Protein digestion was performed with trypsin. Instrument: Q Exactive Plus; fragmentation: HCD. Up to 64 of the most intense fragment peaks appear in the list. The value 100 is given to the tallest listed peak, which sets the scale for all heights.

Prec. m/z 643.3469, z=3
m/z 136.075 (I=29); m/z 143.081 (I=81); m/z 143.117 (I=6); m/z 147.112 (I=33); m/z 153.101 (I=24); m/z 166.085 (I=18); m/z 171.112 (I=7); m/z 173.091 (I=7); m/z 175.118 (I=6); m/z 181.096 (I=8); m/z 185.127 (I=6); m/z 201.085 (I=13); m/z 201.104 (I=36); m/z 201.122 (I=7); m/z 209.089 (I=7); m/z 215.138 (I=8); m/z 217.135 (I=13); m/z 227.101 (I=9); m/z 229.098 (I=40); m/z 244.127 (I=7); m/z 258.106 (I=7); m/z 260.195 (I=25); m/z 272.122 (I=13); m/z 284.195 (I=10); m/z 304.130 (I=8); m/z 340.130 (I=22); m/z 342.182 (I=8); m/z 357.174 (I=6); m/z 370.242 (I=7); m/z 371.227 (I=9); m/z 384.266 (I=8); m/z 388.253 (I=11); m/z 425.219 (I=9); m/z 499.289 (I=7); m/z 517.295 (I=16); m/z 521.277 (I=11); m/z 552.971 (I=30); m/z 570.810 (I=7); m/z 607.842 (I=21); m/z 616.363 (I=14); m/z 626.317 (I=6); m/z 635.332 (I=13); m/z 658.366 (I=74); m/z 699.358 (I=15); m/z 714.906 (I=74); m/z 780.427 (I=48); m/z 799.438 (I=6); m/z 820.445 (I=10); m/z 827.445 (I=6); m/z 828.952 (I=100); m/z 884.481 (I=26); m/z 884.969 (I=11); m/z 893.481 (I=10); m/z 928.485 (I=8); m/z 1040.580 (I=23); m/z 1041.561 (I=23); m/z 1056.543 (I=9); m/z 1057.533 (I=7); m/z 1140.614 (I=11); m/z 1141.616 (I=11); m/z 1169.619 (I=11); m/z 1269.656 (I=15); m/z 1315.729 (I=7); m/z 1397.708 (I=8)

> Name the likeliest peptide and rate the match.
{"AAEPMITSQRQVVEQLK": "99%"}

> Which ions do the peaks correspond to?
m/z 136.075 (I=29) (unknown); m/z 143.081 (I=81) (b2); m/z 143.117 (I=6) (unknown); m/z 147.112 (I=33) (y1); m/z 153.101 (I=24) (unknown); m/z 166.085 (I=18) (unknown); m/z 171.112 (I=7) (unknown); m/z 173.091 (I=7) (internal AE-CO); m/z 175.118 (I=6) (unknown); m/z 181.096 (I=8) (unknown); m/z 185.127 (I=6) (unknown); m/z 201.085 (I=13) (internal AE); m/z 201.104 (I=36) (internal PM-CO); m/z 201.122 (I=7) (unknown); m/z 209.089 (I=7) (internal EP-H2O); m/z 215.138 (I=8) (internal IT); m/z 217.135 (I=13) (unknown); m/z 227.101 (I=9) (internal EP); m/z 229.098 (I=40) (internal PM); m/z 244.127 (I=7) (a3); m/z 258.106 (I=7) (internal EQ); m/z 260.195 (I=25) (y2); m/z 272.122 (I=13) (b3); m/z 284.195 (I=10) (unknown); m/z 304.130 (I=8) (unknown); m/z 340.130 (I=22) (unknown); m/z 342.182 (I=8) (internal PMI); m/z 357.174 (I=6) (internal VEQ); m/z 370.242 (I=7) (y3-H2O); m/z 371.227 (I=9) (y3-NH3); m/z 384.266 (I=8) (unknown); m/z 388.253 (I=11) (y3); m/z 425.219 (I=9) (unknown); m/z 499.289 (I=7) (y4-H2O); m/z 517.295 (I=16) (y4); m/z 521.277 (I=11) (unknown); m/z 552.971 (I=30) (y14³⁺); m/z 570.810 (I=7) (unknown); m/z 607.842 (I=21) (y10²⁺); m/z 616.363 (I=14) (y5); m/z 626.317 (I=6) (unknown); m/z 635.332 (I=13) (unknown); m/z 658.366 (I=74) (y11²⁺); m/z 699.358 (I=15) (unknown); m/z 714.906 (I=74) (y12²⁺); m/z 780.427 (I=48) (y13²⁺); m/z 799.438 (I=6) (unknown); m/z 820.445 (I=10) (y14-NH3²⁺); m/z 827.445 (I=6) (unknown); m/z 828.952 (I=100) (y14²⁺); m/z 884.481 (I=26) (unknown); m/z 884.969 (I=11) (y15-NH3²⁺); m/z 893.481 (I=10) (y15²⁺); m/z 928.485 (I=8) (unknown); m/z 1040.580 (I=23) (unknown); m/z 1041.561 (I=23) (unknown); m/z 1056.543 (I=9) (unknown); m/z 1057.533 (I=7) (unknown); m/z 1140.614 (I=11) (unknown); m/z 1141.616 (I=11) (unknown); m/z 1169.619 (I=11) (unknown); m/z 1269.656 (I=15) (unknown); m/z 1315.729 (I=7) (y11); m/z 1397.708 (I=8) (unknown)